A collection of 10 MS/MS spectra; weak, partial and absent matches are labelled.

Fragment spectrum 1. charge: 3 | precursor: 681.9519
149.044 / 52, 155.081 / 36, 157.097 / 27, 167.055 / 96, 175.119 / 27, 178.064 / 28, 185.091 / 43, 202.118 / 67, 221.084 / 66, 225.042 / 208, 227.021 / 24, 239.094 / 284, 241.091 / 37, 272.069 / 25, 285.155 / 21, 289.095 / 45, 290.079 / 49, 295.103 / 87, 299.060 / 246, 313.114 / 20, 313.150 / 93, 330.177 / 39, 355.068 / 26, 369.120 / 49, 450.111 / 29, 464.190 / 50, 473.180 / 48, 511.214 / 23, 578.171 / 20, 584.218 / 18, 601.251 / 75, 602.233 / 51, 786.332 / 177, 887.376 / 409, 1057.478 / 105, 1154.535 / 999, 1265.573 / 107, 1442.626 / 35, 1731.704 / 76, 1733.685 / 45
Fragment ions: 175.12 = y1 +R, 464.19 = y3 +C[Carbamidomethyl]E, 601.25 = y4 +H, 786.33 = y6 +GQ, 887.38 = y7 +T, 1057.48 = y9 +GI, 1154.54 = y10 +P, 1442.63 = y12 +C[Carbamidomethyl]Q, 1731.70 = y14 +C[Carbamidomethyl]E, 185.09 = b2 +[Delta:H(2)C(2)]-TG, 313.15 = b3 +Q, 473.18 = b4 +C[Carbamidomethyl], 1265.57 = y11-NH3, 584.22 = b5-H2O, 157.10 = a2, 285.16 = a3, 155.08 = PG internal, 272.07 = C[Carbamidomethyl]E-H2O internal, 289.10 = QC[Carbamidomethyl] internal, 290.08 = C[Carbamidomethyl]E internal, 450.11 = C[Carbamidomethyl]EC[Carbamidomethyl] internal, 578.17 = QC[Carbamidomethyl]EC[Carbamidomethyl] internal
Call: [Delta:H(2)C(2)]-TGQC[Carbamidomethyl]EC[Carbamidomethyl]QPGITGQHC[Carbamidomethyl]ER (confidence 0.85)
Intensity explained: 63%; Bonds covered: 11 of 16; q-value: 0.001; Measured neutral mass: 2042.834 Da

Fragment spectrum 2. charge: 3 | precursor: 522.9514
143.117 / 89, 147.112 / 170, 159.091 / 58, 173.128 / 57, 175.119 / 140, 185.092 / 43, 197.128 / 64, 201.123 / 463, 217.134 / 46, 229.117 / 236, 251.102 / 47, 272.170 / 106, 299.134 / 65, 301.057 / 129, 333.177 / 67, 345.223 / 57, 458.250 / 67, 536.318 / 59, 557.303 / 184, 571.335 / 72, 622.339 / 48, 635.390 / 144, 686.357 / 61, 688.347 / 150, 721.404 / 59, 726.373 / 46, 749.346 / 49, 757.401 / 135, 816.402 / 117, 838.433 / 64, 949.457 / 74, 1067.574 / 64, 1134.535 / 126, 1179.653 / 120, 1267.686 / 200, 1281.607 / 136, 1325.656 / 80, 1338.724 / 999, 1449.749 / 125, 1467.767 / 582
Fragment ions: 147.11 = y1 +K, 333.18 = y3 +GE, 838.43 = y8, 1067.57 = y10 +SK[Methyl], 1267.69 = y12 +SI, 1338.72 = y13 +A, 1467.77 = y14 +E, 229.12 = b2 +VE, 1449.75 = y14-H2O, 201.12 = a2
Call: VEASISK[Methyl]ASSFLGEK (confidence 0.85)
Intensity explained: 53%; Bonds covered: 7 of 14; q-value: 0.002; Measured neutral mass: 1565.832 Da

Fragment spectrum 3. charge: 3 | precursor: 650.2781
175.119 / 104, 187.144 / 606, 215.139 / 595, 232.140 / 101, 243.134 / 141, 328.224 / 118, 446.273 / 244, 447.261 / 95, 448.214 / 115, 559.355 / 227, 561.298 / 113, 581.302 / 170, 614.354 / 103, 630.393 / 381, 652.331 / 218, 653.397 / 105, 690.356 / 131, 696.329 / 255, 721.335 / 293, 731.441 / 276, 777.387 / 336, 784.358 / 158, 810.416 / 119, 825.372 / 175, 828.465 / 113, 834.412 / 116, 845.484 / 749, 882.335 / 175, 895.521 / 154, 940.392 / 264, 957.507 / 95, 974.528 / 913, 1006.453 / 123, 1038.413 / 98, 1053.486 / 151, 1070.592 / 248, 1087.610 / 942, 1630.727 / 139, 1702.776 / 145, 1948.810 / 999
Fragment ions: no ion series assigned
Call: unidentified
Measured neutral mass: 1947.812 Da

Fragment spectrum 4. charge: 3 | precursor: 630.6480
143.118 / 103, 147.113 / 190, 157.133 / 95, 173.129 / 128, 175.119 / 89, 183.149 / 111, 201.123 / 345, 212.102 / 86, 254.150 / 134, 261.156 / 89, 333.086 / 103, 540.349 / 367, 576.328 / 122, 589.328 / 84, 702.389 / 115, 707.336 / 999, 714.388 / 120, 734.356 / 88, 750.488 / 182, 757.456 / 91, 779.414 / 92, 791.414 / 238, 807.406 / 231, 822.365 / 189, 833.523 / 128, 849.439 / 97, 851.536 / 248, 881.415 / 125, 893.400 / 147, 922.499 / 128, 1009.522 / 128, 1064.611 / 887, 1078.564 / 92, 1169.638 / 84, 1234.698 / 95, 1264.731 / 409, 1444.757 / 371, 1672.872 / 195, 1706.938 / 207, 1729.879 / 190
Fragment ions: 147.11 = y1 +K, 589.33 = y5, 1444.76 = y12, 779.41 = y13 2+ +L, 1672.87 = y14 +D, 1729.88 = y15 +G, 333.09 = b3 +C[Carbamidomethyl]GD, 1169.64 = y10-NH3
Call: C[Carbamidomethyl]GDLEEELK[Methyl]NVTNNLK (confidence 0.25); alternatively C[Carbamidomethyl]GDLEEE[Methyl]LKNVTNNLK (confidence 0.05); alternatively C[Carbamidomethyl]GDLEE[Methyl]ELKNVTNNLK (confidence 0.05); alternatively C[Carbamidomethyl]GDLE[Methyl]EELKNVTNNLK (confidence 0.05)
Measured neutral mass: 1888.922 Da

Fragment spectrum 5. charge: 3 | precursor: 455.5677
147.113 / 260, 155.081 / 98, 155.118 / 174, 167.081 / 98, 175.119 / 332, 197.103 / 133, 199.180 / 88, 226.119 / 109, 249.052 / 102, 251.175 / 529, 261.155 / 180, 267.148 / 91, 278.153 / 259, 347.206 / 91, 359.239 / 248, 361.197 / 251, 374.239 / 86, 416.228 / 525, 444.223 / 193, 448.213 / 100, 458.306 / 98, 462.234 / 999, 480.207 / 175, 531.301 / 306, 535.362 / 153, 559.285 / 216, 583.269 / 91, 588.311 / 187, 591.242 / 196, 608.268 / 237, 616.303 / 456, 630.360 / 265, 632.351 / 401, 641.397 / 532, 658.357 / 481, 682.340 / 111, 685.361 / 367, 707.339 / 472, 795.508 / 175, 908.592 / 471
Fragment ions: 147.11 = y1 +K, 278.15 = y2 +M, 480.21 = y4 +SD, 608.27 = y5 +Q, 707.34 = y6 +V, 347.21 = b3 +K[Methyl]FG, 462.23 = b4 +D, 559.29 = b5 +P, 658.36 = b6 +V, 591.24 = y5-NH3, 444.22 = b4-H2O, 630.36 = a6
Call: K[Methyl]FGDPVVQSDMK (confidence 0.80)
Measured neutral mass: 1363.681 Da

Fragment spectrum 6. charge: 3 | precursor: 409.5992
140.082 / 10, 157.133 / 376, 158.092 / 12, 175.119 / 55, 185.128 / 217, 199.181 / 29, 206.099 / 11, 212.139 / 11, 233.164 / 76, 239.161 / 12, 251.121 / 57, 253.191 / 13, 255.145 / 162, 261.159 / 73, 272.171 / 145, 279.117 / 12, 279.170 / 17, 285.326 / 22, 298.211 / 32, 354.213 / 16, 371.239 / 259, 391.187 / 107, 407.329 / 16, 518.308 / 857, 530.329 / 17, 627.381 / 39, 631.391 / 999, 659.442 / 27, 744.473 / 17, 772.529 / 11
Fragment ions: 659.44 = y5, 772.53 = y6 +I, 185.13 = b2 +IA, 157.13 = a2
Call: IAGVNIK[Carbamidomethyl]TLLK (confidence 0.35)
Measured neutral mass: 1225.776 Da

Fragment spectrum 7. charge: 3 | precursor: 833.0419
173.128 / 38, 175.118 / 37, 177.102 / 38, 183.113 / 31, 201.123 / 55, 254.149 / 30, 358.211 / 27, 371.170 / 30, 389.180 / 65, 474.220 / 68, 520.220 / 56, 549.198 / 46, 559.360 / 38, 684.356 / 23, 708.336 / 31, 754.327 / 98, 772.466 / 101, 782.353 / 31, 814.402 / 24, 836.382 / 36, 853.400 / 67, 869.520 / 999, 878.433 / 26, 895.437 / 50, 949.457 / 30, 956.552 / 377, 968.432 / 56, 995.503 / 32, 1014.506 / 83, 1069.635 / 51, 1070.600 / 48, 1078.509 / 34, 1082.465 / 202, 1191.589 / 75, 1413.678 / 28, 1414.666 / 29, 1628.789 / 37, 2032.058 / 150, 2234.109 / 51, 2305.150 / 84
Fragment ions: 175.12 = y1 +R, 754.33 = y6, 853.40 = y7 +V, 968.43 = y8 +D, 1082.47 = y9 +N, 782.35 = b6, 895.44 = b7 +L, 389.18 = b3-H2O, 520.22 = b4-H2O, 177.10 = a1, 358.21 = PFL internal
Call: [Carbamidomethyl]-FTTMPFLFC[Carbamidomethyl]NVNDVC[Carbamidomethyl]NFASR (confidence 0.40)
Measured neutral mass: 2496.104 Da

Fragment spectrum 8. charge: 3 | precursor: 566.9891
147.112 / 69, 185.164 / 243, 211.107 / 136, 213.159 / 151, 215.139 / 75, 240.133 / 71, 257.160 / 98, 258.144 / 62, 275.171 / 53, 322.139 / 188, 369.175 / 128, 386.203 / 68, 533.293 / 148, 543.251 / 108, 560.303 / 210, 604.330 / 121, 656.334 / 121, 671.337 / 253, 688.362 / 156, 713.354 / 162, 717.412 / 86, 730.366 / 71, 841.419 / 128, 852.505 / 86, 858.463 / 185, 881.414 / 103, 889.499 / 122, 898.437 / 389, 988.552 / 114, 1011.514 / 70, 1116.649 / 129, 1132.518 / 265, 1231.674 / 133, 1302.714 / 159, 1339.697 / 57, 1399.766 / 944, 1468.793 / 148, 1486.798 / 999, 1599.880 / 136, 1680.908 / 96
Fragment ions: 147.11 = y1 +K, 988.55 = y9, 1116.65 = y10 +K, 1231.67 = y11 +D, 1302.71 = y12 +A, 1399.77 = y13 +P, 1486.80 = y14 +S, 1599.88 = y15 +L, 213.16 = b2 +VL, 1468.79 = y14-H2O, 185.16 = a2
Call: VLSPADKTNVK[Methyl]AAWGK (confidence 0.75)
Measured neutral mass: 1697.945 Da

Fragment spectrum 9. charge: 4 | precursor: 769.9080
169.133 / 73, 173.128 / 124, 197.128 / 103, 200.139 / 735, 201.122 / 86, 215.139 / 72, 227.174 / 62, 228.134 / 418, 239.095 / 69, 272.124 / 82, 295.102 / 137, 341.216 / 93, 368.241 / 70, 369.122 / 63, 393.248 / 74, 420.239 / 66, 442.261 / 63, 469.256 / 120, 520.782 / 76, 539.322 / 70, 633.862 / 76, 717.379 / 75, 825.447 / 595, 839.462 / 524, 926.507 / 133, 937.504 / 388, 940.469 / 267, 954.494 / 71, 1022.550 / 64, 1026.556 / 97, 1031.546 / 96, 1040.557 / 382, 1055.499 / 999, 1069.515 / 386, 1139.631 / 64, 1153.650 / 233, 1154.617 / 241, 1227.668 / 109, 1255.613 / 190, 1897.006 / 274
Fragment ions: 393.25 = y3 +FVK, 197.13 = y3 2+, 825.45 = y7, 940.47 = y8 +D, 1055.50 = y9 +D, 1255.61 = y11 +TV, 1154.62 = y21 2+, 228.13 = b2 +NI, 341.22 = b3 +I, 1040.56 = b9, 520.78 = b9 2+, 1153.65 = b10 +I, 633.86 = b11 2+ +L, 1022.55 = b9-H2O, 200.14 = a2, 173.13 = TV-CO internal, 201.12 = TV internal, 227.17 = II internal, 272.12 = VGD internal, 442.26 = GK[Methyl]EI internal
Call: NIILEEGK[Methyl]EILVGDVGQTVDDPYATFVK (confidence 0.25); alternatively NIILEEGKE[Methyl]ILVGDVGQTVDDPYATFVK (confidence 0.05)
Measured neutral mass: 3075.603 Da

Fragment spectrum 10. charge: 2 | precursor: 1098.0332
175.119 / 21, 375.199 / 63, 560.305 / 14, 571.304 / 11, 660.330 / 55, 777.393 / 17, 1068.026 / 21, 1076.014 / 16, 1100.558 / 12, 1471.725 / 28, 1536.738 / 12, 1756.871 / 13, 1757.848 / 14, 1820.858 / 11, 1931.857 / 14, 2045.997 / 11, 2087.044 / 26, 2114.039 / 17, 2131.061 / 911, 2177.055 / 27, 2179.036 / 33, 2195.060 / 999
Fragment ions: 175.12 = y1 +R, 375.20 = y3 +AE, 660.33 = y6 +AVD, 1820.86 = b17, 1756.87 = b17-CH4SO, 2195.06 = precursor
Call: ILLQGTPVAQM[Oxidation]TEDAVDAER with a sodium ion in place of a proton (+21.982 Da) (unlocalised) (confidence 0.30); alternatively ILLQGTP[Oxidation]VAQMTEDAVDAER and a sodium ion in place of a proton (+21.982 Da), position not fixed by the fragments (confidence 0.10)
Measured neutral mass: 2194.052 Da

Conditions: In terms of species, the sample is from Homo sapiens. The sample was digested using trypsin. Note that the instrument was Q Exactive.